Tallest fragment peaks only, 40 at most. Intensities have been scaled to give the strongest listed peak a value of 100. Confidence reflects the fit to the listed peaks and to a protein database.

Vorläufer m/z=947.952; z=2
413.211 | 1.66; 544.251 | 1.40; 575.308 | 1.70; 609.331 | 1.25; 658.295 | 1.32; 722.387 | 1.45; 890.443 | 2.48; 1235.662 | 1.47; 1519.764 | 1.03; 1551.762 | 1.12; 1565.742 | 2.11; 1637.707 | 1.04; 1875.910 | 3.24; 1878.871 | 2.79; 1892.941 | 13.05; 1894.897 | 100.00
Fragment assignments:
y5	609.33
y13	1565.74
y14^2+	890.44
precursor	1894.90
Candidate sequences:
- DK(hib)FNEC(cam)GHVLYADIK	unlikely

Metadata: Biological source: Mus musculus. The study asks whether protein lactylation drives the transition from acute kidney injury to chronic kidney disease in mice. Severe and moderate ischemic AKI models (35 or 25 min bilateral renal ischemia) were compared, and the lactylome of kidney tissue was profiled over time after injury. Experimental condition: material: kidney. The protease here was trypsin. Tandem mass spectra were obtained on timsTOF Pro. These are deconvoluted peaks, so an ion of higher charge, the precursor included, can appear at its 1+ m/z.